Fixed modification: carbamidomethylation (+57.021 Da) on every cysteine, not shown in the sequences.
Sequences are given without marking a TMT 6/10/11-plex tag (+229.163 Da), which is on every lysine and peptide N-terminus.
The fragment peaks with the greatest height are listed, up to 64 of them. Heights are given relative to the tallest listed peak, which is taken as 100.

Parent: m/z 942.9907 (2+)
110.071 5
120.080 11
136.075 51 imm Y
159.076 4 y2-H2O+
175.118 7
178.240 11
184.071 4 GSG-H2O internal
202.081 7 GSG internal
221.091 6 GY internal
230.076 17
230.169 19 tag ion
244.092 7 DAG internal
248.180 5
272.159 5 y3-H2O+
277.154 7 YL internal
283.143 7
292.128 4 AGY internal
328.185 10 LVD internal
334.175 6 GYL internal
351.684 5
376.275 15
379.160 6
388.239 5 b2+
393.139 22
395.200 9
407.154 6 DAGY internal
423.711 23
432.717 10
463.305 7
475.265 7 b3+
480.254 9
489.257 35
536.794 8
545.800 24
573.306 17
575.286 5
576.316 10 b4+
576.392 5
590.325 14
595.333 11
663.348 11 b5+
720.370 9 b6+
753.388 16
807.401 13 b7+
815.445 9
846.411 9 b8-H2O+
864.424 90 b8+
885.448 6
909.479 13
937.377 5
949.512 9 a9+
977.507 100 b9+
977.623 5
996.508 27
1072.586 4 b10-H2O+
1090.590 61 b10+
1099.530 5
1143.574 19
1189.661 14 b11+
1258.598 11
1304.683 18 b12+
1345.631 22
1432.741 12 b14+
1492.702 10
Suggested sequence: SASTSGSGILVDAGYLAS
Probability correct: 99%
Share of listed intensity explained: 54%
Neutral mass: 1883.967 Da

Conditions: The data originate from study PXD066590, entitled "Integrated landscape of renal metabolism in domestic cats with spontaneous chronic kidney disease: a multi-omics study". The specimen is from Felis catus. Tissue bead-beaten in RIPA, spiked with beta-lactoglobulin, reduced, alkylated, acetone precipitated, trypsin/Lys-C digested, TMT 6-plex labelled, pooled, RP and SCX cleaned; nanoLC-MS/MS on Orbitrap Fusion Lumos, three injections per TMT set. The sample: material: kidney cortex. Digestion was done with trypsin. The measurements were made on Orbitrap Fusion Lumos.